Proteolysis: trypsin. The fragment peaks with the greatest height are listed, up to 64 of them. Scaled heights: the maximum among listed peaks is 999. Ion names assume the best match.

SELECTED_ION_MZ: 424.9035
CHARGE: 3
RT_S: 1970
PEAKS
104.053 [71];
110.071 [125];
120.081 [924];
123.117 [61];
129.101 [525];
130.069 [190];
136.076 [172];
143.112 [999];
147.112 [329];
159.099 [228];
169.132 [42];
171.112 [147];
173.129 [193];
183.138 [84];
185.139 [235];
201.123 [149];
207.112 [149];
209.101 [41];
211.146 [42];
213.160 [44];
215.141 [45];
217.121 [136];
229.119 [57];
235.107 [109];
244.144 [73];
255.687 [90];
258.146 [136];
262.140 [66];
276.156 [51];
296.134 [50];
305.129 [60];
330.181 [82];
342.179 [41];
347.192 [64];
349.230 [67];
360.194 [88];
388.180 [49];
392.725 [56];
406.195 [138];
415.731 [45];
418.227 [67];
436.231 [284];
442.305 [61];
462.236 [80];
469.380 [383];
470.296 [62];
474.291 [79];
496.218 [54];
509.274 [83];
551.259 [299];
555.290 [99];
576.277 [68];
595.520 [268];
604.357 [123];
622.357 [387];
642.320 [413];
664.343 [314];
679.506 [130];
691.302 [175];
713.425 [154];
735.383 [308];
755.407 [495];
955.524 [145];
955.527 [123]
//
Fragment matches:
H immonium: 110.071
F immonium: 120.081
y1-H2O: 129.101
y2-NH3^2+: 130.069
y1: 147.112
b2: 171.112
y2-H2O: 258.146
y2: 276.156
internal SHA: 296.134
y3: 347.192
y4: 418.227
y5: 555.290
y6: 642.320
y7: 755.407
y9: 955.524
Plausible peptides:
#1 AVFSLLSHAAEK [high, 99%]
PTMs: none | Molecular formula: C58H93N15O17 | Theoretical neutral mass: 1271.6874 Da | Precursor mass error: +1.0 ppm | Precursor neutral mass: 1271.689 Da
Another precursor seems to contribute: IKDILDNWEK (3+), giving y3 462.236, b4 470.296, y4 576.277, y5 691.302